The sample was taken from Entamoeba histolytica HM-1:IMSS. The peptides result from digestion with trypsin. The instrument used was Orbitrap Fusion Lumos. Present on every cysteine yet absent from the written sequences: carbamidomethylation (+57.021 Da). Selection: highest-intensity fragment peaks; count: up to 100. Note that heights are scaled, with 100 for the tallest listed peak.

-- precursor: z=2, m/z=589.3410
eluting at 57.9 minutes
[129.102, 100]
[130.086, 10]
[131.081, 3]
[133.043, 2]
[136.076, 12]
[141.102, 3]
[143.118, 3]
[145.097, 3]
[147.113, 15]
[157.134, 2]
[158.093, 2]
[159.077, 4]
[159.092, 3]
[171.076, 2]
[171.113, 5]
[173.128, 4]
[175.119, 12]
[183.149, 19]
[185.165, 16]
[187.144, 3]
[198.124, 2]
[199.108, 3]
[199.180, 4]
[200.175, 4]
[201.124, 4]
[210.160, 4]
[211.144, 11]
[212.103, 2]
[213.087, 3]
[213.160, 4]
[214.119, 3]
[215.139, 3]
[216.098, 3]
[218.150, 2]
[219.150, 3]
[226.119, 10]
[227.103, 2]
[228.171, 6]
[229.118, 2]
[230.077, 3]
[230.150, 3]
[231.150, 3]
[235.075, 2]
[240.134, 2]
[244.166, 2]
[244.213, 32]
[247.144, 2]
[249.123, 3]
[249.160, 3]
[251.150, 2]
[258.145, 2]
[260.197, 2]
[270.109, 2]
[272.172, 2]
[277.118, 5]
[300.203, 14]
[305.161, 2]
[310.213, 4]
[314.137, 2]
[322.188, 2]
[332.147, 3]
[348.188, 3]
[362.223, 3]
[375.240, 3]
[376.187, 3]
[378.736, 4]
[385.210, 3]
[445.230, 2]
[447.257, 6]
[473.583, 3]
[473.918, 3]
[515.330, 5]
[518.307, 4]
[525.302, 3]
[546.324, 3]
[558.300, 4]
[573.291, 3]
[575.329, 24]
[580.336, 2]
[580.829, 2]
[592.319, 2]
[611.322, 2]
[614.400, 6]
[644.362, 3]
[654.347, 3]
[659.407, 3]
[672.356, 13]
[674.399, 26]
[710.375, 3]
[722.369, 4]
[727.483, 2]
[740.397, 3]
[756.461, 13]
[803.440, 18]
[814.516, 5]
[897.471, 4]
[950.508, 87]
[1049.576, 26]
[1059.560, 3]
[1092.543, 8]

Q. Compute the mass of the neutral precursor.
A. It comes to 1176.667 Da, via (m/z − 1.00728) × 2.

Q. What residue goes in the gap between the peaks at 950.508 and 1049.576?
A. The peaks are 99.068 apart, matching valine (V) with residue mass 99.068.

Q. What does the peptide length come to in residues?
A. Number of residues: 10.

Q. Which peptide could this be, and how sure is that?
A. KVFEVGPVFR [0.99]

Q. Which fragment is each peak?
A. y1-17 (158.093) | y1 (175.119) | a2 (200.175) | b2-18 (210.160) | b2-17 (211.144) | b2 (228.171) | y2-17 (305.161) | y2 (322.188) | b3 (375.240) | internal VFE (376.187) | y4 (518.307) | y5-17 (558.300) | y5 (575.329) | parent-18^2 (580.336) | parent-17^2 (580.829) | y6 (674.399) | b7-17 (740.397) | y7 (803.440) | y8 (950.508) | y9 (1049.576)
Probably mixed in: GHHIAGVPQIPLVVNSK [z=3] - y1 (147.113) | b3 (332.147) | y3 (348.188) | b4 (445.230) | y4 (447.257) | y5 (546.324) | b6 (573.291) | y6 (659.407) | b7 (672.356) | y7 (756.461) | b9 (897.471)